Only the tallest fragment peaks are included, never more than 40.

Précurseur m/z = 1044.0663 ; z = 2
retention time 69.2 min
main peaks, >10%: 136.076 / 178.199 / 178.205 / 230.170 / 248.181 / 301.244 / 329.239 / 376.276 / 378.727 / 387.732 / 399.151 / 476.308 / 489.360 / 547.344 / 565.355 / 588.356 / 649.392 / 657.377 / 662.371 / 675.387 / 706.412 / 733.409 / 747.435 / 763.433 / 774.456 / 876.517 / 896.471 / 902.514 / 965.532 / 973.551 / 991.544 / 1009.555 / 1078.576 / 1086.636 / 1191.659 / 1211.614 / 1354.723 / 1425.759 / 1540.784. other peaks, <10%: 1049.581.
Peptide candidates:
#1 [+229.1629]-VFAN[+0.9840]AYLSDLGGC[+57.0215]IK[+229.1629]	secure
Molecular formula: C89[13C]8H153N19[15N]2O27S; Backbone bonds with an ion: 14 of 14; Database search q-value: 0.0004; Species: Mus musculus
Interpreted peaks: 136.076 is immonium Y, 230.170 is tag ion, 301.244 is a1+, 329.239 is b1+, 376.276 is y1+, 476.308 is b2+, 489.360 is y2+, 547.344 is b3+, 649.392 is y3+, 662.371 is b4+, 706.412 is y4+, 733.409 is b5+, 763.433 is y5+, 876.517 is y6+, 896.471 is b6+, 991.544 is y7+, 1009.555 is b7+, 1078.576 is y8+, 1191.659 is y9+, 1211.614 is b9+, 1354.723 is y10+, 1425.759 is y11+, 1540.784 is y12+

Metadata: Taxonomy: Mus musculus. Sample details: run type: fraction series; material: liver; genotype: Hlcs floxed; time: 24 h fasted; tmt mix: eGFP-injected control and iCre-injected Hlcs liver knockout; fraction: 9. enzyme=trypsin. Note that the data were acquired on Orbitrap Fusion Lumos with HCD fragmentation.